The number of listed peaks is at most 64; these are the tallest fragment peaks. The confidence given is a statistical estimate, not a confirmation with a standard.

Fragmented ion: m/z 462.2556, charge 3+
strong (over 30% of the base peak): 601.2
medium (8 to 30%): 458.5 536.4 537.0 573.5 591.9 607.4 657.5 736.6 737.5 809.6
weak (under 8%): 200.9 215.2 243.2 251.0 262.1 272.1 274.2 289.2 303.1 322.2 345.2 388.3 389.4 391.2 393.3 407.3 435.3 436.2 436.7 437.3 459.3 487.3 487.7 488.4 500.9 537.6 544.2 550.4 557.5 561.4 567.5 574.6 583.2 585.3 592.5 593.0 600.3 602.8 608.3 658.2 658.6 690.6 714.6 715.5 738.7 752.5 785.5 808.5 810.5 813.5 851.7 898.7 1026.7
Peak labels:
289.2	y2 +NR
388.3	y3 +V
487.3	y4 +V
436.2	y7²⁺ +RDL
500.9	y8²⁺ +E
536.4	y9²⁺ +A
601.2	y10²⁺ +E
657.5	y11²⁺ +L
785.5	b7
393.3	b7²⁺
898.7	b8 +L
591.9	y10-H2O²⁺
Proposed peptides:
#1 ALEAERDLVVNR - about even
#2 AIEAERDLVVNR - about even
The sequence fits with Ile and with Leu.
Precursor neutral mass: 1383.745 Da

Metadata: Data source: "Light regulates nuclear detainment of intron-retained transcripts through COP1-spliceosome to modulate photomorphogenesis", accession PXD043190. Sample origin: Arabidopsis thaliana. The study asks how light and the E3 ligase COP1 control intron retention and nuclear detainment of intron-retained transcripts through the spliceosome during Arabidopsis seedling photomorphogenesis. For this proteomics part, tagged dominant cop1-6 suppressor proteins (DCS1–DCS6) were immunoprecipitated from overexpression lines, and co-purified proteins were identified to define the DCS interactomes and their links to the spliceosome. Recorded for this sample: genotype: DCS4 overexpression (Flag tag); treatment: immunoprecipitation bait DCS4 (Flag tag). The digestion used trypsin. How were the spectra acquired? On Orbitrap Fusion, using HCD. Fragment tolerance: 0.5 m/z.